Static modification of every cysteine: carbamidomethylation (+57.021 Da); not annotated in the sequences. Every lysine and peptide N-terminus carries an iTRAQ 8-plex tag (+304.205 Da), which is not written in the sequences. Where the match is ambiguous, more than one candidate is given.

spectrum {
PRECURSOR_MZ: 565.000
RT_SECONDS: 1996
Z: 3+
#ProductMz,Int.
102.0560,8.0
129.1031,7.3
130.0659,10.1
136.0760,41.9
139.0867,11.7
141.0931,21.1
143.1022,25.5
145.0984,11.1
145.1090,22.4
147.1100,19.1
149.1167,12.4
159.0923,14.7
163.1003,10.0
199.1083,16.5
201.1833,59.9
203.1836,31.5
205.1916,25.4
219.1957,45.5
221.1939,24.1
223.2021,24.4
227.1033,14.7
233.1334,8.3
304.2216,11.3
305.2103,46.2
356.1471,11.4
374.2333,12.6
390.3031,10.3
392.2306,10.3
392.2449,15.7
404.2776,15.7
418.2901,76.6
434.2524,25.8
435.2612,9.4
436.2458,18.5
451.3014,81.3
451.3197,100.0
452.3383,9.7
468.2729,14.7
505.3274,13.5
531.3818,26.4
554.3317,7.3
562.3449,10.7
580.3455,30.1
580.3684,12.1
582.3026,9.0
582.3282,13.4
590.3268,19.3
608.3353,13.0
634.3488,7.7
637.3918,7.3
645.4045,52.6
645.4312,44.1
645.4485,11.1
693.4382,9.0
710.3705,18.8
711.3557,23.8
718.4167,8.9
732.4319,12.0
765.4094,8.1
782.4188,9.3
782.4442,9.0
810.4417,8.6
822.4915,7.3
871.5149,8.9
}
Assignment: ILNPEEIEK [99%]
Mods: only the fixed ones; Elemental formula: C62[13C]14H129N17[15N]2O23; Matched intensity: 24%; Observed mass: 1691.978 Da; Order taken from the database: P4-E5
Interpreted peaks: 451.3197 (y1) | 418.2901 (b1) | 645.4312 (b3) | 531.3818 (b2) | 580.3684 (y2) | 356.1471 (PEE internal) | 562.3449 (y2-H2O) | 390.3031 (a1) | 693.4382 (y3) | 871.5149 (b5) | 102.0560 (imm E) | 822.4915 (y4)

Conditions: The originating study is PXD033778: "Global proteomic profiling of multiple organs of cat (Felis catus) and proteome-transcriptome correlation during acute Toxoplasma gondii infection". Sample source (organism): Felis catus. The sample: time: 7 days post-infection. Proteolysis: trypsin. Instrument for these spectra: TripleTOF 5600.